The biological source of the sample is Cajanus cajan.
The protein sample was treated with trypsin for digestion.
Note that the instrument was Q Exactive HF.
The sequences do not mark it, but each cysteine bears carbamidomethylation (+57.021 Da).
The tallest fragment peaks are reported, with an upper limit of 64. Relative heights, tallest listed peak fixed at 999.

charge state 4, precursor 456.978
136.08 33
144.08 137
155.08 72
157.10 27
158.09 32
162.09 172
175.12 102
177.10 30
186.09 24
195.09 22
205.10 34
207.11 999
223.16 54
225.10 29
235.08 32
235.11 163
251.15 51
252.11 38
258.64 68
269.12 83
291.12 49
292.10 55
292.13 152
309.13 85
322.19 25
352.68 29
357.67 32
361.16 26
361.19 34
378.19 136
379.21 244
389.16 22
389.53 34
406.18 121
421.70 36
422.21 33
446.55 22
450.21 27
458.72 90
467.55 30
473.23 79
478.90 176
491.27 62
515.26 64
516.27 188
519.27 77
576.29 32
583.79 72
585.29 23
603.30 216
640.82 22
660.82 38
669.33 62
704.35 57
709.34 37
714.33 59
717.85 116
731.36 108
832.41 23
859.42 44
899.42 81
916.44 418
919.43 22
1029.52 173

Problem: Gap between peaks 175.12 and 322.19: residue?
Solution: The spacing comes out at 147.07. That corresponds to phenylalanine (F), residue mass 147.07.

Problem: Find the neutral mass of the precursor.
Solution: Subtract 1.00728 from the m/z and multiply the result by 4: 1823.883 Da.

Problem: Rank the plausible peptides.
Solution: SFGVPGNHLGQQSHGFR
Conf.: high, 99%

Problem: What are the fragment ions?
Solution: 175.12 = y1, 322.19 = y2, 379.21 = y3, 516.27 = y4, 258.64 = y4++, 603.30 = y5, 731.36 = y6, 859.42 = y7, 916.44 = y8, 458.72 = y8++, 1029.52 = y9, 515.26 = y9++, 583.79 = y10++, 389.53 = y10+++, 640.82 = y11++, 669.33 = y12++, 446.55 = y12+++, 717.85 = y13++, 478.90 = y13+++, 235.11 = b2, 292.13 = b3, 158.09 = y1-NH3, 585.29 = y5-H2O, 714.33 = y6-NH3, 357.67 = y6-NH3++, 421.70 = y7-NH3++, 899.42 = y8-NH3, 450.21 = y8-NH3++, 660.82 = y12-NH3++, 709.34 = y13-NH3++, 207.11 = a2, 155.08 = PG internal, 157.10 = GV internal, 177.10 = FG-CO internal, 186.09 = GQ internal, 195.09 = HG internal, 205.10 = FG internal, 223.16 = HL-CO internal, 225.10 = SH internal, 251.15 = HL internal, 252.11 = NH internal, 269.12 = PGN internal, 309.13 = GNH internal, 406.18 = PGNH internal, 422.21 = GNHL internal, 519.27 = PGNHL internal, 576.29 = PGNHLG internal

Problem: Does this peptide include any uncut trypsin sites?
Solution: No site was missed.